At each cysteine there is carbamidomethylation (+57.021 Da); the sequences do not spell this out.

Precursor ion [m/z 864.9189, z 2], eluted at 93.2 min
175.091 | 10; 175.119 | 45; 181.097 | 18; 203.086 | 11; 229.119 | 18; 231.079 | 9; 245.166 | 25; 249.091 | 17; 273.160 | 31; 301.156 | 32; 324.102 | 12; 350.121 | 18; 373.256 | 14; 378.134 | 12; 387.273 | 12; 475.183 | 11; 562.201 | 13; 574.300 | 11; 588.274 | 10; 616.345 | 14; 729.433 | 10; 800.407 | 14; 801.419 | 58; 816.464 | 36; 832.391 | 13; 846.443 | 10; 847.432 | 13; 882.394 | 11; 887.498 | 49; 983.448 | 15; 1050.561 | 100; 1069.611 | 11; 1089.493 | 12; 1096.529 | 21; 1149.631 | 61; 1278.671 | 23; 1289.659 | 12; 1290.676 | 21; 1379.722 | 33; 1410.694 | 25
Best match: AMM[Oxidation]TEVYASIQDVVR
Posterior probability: 0.98
Modifications: oxidation on M3
Backbone bonds with an ion: 11 of 14
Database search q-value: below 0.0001
Neutral mass: 1727.823 Da
Peak assignments: 175.091 (a2) | 175.119 (y1) | 203.086 (b2) | 229.119 (internal-EV) | 231.079 (internal-M[Oxidation]T-H2O) | 249.091 (internal-M[Oxidation]T) | 350.121 (b3) | 373.256 (y3) | 378.134 (internal-M[Oxidation]TE) | 562.201 (b5-H2O) | 616.345 (y5) | 729.433 (y6) | 816.464 (y7) | 887.498 (y8) | 1050.561 (y9) | 1149.631 (y10) | 1278.671 (y11) | 1379.722 (y12)

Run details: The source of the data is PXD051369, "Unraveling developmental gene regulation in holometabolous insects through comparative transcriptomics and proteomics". organism=Bombyx mori. Cryo-milled whole animals lysed in LDS/DTT, short NuPAGE gel run, in-gel trypsin digestion, C18 StageTips; 50 cm C18 nanoLC, Orbitrap Exploris 480, positive mode, top-20 DDA; MaxQuant LFQ. The protease here was trypsin. Instrument = Orbitrap Exploris 480; fragmentation = HCD.